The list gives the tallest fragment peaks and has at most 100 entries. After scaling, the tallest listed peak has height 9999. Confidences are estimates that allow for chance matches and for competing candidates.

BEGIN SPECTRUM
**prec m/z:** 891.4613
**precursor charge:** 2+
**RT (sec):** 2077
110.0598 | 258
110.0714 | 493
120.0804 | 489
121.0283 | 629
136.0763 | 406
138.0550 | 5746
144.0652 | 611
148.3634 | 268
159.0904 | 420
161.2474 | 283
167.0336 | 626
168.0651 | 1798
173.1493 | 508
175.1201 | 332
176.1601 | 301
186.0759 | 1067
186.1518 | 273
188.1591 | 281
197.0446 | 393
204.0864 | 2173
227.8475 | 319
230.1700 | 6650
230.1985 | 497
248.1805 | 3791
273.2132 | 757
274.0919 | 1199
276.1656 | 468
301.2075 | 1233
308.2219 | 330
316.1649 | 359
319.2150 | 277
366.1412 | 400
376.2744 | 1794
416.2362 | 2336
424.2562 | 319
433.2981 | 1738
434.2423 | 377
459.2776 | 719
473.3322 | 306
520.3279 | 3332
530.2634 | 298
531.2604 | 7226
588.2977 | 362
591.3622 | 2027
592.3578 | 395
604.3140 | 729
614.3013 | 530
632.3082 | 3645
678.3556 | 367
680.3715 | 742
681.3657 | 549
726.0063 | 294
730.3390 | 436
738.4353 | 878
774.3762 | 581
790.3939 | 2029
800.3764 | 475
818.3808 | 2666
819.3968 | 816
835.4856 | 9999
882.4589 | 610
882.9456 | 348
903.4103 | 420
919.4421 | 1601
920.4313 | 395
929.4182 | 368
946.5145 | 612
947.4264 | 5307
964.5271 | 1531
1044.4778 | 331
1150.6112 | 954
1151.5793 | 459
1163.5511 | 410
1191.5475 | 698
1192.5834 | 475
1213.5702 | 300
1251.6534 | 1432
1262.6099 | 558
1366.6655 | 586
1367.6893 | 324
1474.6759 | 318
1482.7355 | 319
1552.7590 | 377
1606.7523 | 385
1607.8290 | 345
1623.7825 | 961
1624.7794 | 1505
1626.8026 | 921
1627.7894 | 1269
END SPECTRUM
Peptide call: [TMT6plex]-ADDTWEPFASGK[TMT6plex]
Confidence: 0.99
Alternatives: none close
Modified residues: a TMT 6/10/11-plex tag on the N-terminus and a TMT 6/10/11-plex tag on K12
Formula: C75[13C]8H122N16[15N]2O25
Calculated monoisotopic mass: 1780.9038 Da
Precursor error: +2.4 ppm
Backbone bonds with an ion: 11 of 11
Species: Homo sapiens
Measured neutral mass: 1780.908 Da
Specificity: one end was not made by the enzyme
Order taken from the database: none
Assigned peaks:
376.2744 → y1
433.2981 → y2
520.3279 → y3
591.3622 → y4
738.4353 → y5
835.4856 → y6
964.5271 → y7
1150.6112 → y8
1251.6534 → y9
1366.6655 → y10
301.2075 → b1
416.2362 → b2
531.2604 → b3
632.3082 → b4
818.3808 → b5
947.4264 → b6
1044.4778 → b7
1191.5475 → b8
946.5145 → y7-H2O
614.3013 → b4-H2O
800.3764 → b5-H2O
929.4182 → b6-H2O
273.2132 → a1
604.3140 → a4
790.3939 → a5
1163.5511 → a8
882.4589 → prec-H2O++
882.9456 → prec-NH3++
316.1649 → PFA internal
120.0804 → Imm-F
159.0904 → Imm-W
230.1700 → intact tag

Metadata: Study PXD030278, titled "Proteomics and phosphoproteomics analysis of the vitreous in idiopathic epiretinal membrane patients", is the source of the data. The sample was obtained from Homo sapiens. Sample conditions: material: vitreous humor. Protein cleavage by trypsin. MS instrument: Orbitrap Exploris 480 | fragmentation: HCD.